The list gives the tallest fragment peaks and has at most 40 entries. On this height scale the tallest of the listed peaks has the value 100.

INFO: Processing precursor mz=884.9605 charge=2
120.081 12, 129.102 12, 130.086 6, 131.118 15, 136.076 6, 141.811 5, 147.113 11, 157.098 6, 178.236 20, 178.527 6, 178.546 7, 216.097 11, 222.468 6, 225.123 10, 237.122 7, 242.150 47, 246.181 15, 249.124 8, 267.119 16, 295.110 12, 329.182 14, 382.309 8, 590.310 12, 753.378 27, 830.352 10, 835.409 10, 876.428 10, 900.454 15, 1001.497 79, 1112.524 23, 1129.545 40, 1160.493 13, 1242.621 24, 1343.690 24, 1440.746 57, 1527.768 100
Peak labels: 147.11 = y1 +K, 246.18 = y2 +V, 590.31 = y5 +QTD, 753.38 = y6 +Y, 900.45 = y7 +F, 1001.50 = y8 +T, 1129.55 = y9 +Q, 1343.69 = y11 +TL, 1440.75 = y12 +P, 1527.77 = y13 +S, 242.15 = b2 +IQ, 329.18 = b3 +S, 129.10 = y1-H2O, 130.09 = y1-NH3, 1112.52 = y9-NH3, 225.12 = b2-NH3, 216.10 = internal QS, 249.12 = internal TF, 120.08 = imm(F), 136.08 = imm(Y)
Rank 1: IQSPTLQTFYQTDVK (0.99)
Bonds covered: 10 of 14
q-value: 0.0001

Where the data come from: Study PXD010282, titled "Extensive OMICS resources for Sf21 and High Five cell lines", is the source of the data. Species listed for the study: Spodoptera frugiperda and Trichoplusia ni. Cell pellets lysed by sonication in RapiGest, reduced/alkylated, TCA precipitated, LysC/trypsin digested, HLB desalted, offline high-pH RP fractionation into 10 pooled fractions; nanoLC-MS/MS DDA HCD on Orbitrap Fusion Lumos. Enzymatic digestion was performed using trypsin. Fragment m/z values are singly charged equivalents where a charge could be assigned, and as recorded otherwise.